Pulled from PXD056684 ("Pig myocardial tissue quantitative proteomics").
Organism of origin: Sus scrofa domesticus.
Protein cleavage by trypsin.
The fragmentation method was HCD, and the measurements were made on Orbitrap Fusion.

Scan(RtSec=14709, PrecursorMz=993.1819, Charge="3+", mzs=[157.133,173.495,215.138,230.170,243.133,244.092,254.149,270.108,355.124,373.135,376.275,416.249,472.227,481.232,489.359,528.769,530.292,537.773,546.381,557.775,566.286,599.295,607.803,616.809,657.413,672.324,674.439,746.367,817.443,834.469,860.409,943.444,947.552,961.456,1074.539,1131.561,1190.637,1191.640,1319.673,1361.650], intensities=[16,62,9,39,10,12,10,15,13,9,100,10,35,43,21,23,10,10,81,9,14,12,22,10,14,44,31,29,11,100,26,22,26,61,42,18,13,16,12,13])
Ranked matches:
1) (tmt)-WNTDNTLGTEIAIEDQIC(cam)QGLK(tmt), almost certain, 99%
PTMs: a TMT 6/10/11-plex tag on the N-terminus, carbamidomethylation on C18 and a TMT 6/10/11-plex tag on K22
Formula: C123[13C]8H211N31[15N]2O43S
Error: -1.0 ppm
Cleavages seen: 16 of 21
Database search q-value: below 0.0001
Neutral mass: 2976.524 Da
Residues whose order the peaks leave open: T3-D4, T9-E10, I11-I13, D15-Q16
Identified fragments:
y5	834.469
y1	376.275
y3	546.381
b6	961.456
b7	1074.539
whole tag	230.170
y4	674.439
b4	746.367
b5	860.409
y6	947.552
b6-H2O	943.444
y2	489.359
b8	1131.561
y8 isotope	1191.640
y4-NH3	657.413
y8	1190.637
b10	1361.650
int(EDQ-H2O)	355.124
int(DQ)	244.092
y9	1319.673
y5-NH3	817.443
b1	416.249
int(EI)	243.133
b2	530.292
int(EDQ)	373.135
int(TL)	215.138